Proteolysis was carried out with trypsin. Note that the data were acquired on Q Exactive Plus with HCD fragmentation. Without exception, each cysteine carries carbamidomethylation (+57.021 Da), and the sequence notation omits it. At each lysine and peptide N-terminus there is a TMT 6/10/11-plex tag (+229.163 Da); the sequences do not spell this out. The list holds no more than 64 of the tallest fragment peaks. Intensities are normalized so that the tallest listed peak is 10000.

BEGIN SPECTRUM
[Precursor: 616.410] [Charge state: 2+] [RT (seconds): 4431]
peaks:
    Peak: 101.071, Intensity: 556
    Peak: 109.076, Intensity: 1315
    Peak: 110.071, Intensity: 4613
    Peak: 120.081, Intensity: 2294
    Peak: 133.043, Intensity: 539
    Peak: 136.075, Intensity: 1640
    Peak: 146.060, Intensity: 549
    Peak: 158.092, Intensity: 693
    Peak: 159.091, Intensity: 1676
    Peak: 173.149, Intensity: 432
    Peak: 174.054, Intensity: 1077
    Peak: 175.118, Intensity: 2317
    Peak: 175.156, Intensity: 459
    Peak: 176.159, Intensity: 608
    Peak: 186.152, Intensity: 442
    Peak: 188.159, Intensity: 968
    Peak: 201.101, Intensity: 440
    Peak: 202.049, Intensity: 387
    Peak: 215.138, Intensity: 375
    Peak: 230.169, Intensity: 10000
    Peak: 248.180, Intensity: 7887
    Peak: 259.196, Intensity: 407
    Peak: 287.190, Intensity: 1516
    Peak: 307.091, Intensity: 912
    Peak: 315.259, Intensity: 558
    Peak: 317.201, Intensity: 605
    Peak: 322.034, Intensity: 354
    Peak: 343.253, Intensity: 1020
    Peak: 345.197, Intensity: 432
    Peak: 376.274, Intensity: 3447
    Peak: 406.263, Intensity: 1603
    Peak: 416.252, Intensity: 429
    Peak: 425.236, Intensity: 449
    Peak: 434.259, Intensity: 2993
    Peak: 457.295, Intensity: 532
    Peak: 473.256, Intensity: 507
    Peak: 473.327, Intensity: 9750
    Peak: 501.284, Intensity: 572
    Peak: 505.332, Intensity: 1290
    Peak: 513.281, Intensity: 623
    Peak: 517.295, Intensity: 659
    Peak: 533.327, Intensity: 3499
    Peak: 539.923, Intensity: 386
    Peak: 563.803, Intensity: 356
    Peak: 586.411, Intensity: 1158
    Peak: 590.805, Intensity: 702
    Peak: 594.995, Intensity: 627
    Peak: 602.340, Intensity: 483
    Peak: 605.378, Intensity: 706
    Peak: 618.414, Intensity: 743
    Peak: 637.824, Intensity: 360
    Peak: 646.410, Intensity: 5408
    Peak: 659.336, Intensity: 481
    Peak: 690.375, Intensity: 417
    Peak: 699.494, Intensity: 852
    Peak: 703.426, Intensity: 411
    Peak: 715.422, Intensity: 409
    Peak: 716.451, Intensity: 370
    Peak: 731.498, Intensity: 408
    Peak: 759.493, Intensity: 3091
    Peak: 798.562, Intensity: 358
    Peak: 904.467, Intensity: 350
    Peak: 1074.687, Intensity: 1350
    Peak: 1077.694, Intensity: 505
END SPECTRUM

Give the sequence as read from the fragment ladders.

Precursor m/z 616.410, charge 2+, neutral mass 1230.805 Da.

Start at 19.018 (water plus a proton) and follow the y series from the C-terminus:
y1 376.274: +357.256 = K(+229.16)
y2 473.327: +97.053 = P
y3 586.411: +113.084 = L/I
y4 699.494: +113.083 = L/I
y5 798.562: +99.068 = V
Going from the last y ion to the whole peptide (MH+): 433.25 = a gap (could be F + G, after taking off the terminal +229.16, in either order)

b series, N-terminal end first, starting from the mass of a proton (1.007):
b1 287.190: +286.183 = G with the terminal +229.16
b2 434.259: +147.069 = F
b3 533.327: +99.068 = V
b4 646.410: +113.083 = L/I
b5 759.493: +113.083 = L/I
The whole peptide (MH+ - H2O) lies 454.31 above the last b ion, matching a gap (could be K(+229.16) + P, in either order)

The matched peptide is GFVLLPK, calculated mass 1230.811 Da. The masses do not tell L from I, so that choice is not read from the ladders.

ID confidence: almost certain
Identified fragments:
whole tag	230.169
y2	473.327
b4	646.410
b3	533.327
y1	376.274
b5	759.493
b2	434.259
imm(F)	120.081
a2	406.263
b1	287.190
a3	505.332
y3	586.411
y4	699.494
a4	618.414
b2-H2O	416.252
a5	731.498
a1	259.196
y5	798.562